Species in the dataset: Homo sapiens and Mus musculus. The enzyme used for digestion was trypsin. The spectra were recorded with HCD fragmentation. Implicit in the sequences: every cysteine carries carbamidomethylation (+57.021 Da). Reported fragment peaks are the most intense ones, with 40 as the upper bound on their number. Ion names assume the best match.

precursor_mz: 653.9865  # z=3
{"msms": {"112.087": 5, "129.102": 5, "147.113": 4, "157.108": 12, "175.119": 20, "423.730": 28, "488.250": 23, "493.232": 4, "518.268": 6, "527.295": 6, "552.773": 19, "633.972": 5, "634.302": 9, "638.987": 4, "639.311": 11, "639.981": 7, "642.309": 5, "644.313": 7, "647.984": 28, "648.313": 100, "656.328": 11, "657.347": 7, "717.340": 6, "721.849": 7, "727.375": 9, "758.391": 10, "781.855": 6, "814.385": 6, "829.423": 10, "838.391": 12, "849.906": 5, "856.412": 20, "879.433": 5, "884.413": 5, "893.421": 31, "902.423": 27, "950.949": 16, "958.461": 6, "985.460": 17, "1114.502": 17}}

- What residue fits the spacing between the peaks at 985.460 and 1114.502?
  Peak-to-peak difference 129.042; matches glutamate (E), residue mass 129.043.

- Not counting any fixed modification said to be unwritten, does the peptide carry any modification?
  No modifications to list.

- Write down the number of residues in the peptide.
  The peptide has 17 residues.

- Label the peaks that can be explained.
  175.119  y(1)
518.268  y(5)
423.730  y(8)++
488.250  y(9)++
552.773  y(10)++
717.340  y(13)++
781.855  y(14)++
838.391  y(15)++
902.423  y(16)++
527.295  b(4)
656.328  b(5)
727.375  b(6)
856.412  b(7)
985.460  b(8)
493.232  b(8)++
1114.502  b(9)
721.849  b(12)++
814.385  b(14)++
849.906  b(15)++
893.421  b(16)++
157.108  y(1)-H2O
657.347  y(6)-NH3
758.391  y(7)-NH3
829.423  y(8)-NH3
958.461  y(9)-NH3
639.311  b(5)-NH3
884.413  b(16)-H2O++
647.984  precursor-H2O+++
648.313  precursor-NH3+++
112.087  imm(R-NH3)

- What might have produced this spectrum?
  RQLEEAEEEATRANASR, confident, 99%

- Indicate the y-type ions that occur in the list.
  y1, y5, y8, y9, y10, y13, y14, y15 and y16.